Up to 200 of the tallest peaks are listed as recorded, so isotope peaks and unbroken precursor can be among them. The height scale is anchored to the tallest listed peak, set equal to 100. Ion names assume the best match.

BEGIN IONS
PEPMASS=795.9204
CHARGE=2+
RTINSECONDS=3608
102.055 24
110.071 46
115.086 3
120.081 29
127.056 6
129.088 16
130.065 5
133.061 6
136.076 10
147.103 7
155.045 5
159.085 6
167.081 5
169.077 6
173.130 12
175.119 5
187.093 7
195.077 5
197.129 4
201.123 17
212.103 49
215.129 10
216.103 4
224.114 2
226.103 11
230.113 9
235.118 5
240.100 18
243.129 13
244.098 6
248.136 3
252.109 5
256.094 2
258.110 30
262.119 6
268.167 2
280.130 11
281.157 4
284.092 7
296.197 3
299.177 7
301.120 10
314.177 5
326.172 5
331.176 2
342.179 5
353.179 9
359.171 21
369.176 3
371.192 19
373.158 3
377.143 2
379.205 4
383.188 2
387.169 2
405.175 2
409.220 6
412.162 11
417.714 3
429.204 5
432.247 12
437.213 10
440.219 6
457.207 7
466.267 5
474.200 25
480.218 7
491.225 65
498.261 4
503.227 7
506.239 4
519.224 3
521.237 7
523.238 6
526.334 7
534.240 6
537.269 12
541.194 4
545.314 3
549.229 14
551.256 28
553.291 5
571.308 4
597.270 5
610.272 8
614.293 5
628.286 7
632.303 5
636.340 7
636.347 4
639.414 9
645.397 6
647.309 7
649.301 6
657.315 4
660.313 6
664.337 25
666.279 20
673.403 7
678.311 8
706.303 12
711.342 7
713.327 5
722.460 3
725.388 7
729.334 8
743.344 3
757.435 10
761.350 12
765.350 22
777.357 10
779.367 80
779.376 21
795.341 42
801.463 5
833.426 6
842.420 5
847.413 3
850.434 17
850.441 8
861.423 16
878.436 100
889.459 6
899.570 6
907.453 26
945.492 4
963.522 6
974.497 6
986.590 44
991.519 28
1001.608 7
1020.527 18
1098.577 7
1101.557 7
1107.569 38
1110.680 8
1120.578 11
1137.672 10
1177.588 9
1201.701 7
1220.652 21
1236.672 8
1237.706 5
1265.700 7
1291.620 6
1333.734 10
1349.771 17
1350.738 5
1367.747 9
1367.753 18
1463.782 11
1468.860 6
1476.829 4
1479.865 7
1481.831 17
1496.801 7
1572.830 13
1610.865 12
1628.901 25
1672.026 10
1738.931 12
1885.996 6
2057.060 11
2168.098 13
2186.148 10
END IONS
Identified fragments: y4 (537.269), y7 +IQE (907.453), y8 +I (1020.527), y9 +S (1107.569), y10 +I (1220.652), y11 +I (1333.734), b2 +QE (258.110), b3 +I (371.192), b5 +IS (571.308), b2-H2O (240.100), b3-H2O (353.179), b4-H2O (466.267), b5-H2O (553.291), a2 (230.113), E immonium (102.055), F immonium (120.081)
Proposed sequence: QEIISIIQEFNEK (confidence 0.98)
Theoretical neutral mass: 1589.8301 Da | Explained intensity: 15% | Bond coverage: 6 of 12 | Precursor neutral mass: 1589.826 Da

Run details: enzyme=trypsin.